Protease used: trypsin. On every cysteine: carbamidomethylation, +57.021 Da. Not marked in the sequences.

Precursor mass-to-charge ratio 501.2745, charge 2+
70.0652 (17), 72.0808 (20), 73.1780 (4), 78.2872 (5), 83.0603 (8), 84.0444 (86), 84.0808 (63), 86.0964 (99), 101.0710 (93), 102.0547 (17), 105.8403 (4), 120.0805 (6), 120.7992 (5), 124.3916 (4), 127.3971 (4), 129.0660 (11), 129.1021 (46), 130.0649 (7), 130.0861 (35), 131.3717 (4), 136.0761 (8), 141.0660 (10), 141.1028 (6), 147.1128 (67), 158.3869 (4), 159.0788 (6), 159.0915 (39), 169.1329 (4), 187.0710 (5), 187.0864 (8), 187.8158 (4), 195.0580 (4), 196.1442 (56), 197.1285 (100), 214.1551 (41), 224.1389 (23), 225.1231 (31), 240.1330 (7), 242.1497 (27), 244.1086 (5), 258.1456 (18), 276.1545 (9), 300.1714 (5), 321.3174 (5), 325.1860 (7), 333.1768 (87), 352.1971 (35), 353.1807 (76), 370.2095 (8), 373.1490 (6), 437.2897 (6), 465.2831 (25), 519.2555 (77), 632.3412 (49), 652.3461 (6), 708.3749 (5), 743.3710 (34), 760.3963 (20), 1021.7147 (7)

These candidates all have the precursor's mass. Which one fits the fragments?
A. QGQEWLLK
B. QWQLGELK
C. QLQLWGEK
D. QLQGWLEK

Answer: C (QLQLWGEK).

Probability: 0.99
Matched peaks: 147.1128 y1, 276.1545 y2, 333.1768 y3, 519.2555 y4, 632.3412 y5, 760.3963 y6, 242.1497 b2, 370.2095 b3, 129.1021 y1-18, 130.0861 y1-17, 258.1456 y2-18, 743.3710 y6-17, 224.1389 b2-18, 225.1231 b2-17, 352.1971 b3-18, 353.1807 b3-17, 465.2831 b4-18, 652.3461 b5-17, 708.3749 b6-18, 101.0710 a1, 214.1551 a2, 187.0710 internal GE, 244.1086 internal WG, 300.1714 internal LW, 373.1490 internal WGE, 84.0444 imm(E-18), 84.0808 imm(K-17), 86.0964 imm(L/I), 102.0547 imm(E), 159.0915 imm(W)